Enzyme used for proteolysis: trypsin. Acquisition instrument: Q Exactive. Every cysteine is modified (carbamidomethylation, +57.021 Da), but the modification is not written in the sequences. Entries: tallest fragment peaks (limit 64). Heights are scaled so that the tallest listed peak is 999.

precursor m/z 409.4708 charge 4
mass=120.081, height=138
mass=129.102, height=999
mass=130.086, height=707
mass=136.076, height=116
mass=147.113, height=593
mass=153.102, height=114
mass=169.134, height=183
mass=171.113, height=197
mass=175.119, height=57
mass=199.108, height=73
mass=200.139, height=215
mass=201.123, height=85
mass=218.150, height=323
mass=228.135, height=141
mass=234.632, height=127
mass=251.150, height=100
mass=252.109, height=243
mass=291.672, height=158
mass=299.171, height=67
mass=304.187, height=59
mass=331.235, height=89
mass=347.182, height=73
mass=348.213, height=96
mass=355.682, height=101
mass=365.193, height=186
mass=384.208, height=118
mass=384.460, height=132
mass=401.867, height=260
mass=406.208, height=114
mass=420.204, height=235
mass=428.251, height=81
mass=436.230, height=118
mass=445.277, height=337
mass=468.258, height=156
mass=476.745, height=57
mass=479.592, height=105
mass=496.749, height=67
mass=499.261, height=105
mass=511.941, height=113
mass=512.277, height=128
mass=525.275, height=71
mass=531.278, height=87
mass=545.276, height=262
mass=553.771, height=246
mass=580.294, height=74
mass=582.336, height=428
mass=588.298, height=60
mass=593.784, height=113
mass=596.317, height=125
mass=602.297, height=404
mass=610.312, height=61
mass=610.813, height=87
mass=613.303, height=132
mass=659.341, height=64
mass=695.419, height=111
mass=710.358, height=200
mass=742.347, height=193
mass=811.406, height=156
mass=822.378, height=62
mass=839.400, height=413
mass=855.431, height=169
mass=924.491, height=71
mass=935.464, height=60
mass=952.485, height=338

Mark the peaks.
y1 = 147.11 | y2 = 218.15 | y3 = 331.24 | y4 = 445.28 | y5 = 582.34 | y5++ = 291.67 | y6 = 695.42 | y6++ = 348.21 | y12+++ = 479.59 | y13+++ = 511.94 | y13++++ = 384.21 | b2 = 199.11 | b7 = 811.41 | b7++ = 406.21 | y1-H2O = 129.10 | y1-NH3 = 130.09 | y2-H2O = 200.14 | y2-NH3 = 201.12 | y4-NH3 = 428.25 | y9-NH3++ = 525.28 | a2 = 171.11 | internal NLA = 299.17 | internal LHN = 365.19 | internal HNLA = 436.23 | internal PVRD = 468.26 | internal VRDQ = 499.26 | internal PVRDQ = 596.32 | internal PVRDQN = 710.36 | y13++++ iso1 = 384.46 | y13+++ iso1 = 512.28

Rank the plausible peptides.
#1 TPVRDQNELHNLAK [0.99]